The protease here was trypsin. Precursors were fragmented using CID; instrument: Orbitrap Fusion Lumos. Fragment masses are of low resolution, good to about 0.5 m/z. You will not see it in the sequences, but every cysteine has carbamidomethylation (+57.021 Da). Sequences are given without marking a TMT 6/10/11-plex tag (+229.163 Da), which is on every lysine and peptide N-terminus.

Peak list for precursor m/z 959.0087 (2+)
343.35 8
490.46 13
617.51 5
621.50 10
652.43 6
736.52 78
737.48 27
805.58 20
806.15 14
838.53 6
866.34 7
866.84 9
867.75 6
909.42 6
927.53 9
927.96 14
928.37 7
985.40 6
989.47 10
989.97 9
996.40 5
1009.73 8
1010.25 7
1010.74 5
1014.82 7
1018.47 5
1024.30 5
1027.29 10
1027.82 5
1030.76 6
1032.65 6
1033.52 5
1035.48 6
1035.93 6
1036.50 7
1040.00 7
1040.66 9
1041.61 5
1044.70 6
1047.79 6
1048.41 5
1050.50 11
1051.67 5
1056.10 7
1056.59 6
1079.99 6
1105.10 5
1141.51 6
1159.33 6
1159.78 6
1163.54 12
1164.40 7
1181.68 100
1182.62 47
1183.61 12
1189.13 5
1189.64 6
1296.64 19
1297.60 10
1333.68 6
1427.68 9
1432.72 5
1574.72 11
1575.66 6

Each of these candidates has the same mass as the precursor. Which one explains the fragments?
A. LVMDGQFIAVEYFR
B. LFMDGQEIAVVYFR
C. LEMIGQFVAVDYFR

B.

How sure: 99%
Peak assignments: y10 = 1181.68 | y11 = 1296.64 | y12 = 1427.68 | y13 = 1574.72 | b1 = 343.35 | b2 = 490.46 | b3 = 621.50 | b7 = 1050.50 | b8 = 1163.54 | b10 = 1333.68 | b11 = 1432.72 | b7-H2O = 1032.65 | b4 or y6-H2O = 736.52 | b7 isotope = 1051.67 | b8 isotope = 1164.40 | y10 isotope = 1182.62 | y11 isotope = 1297.60 | y13 isotope = 1575.66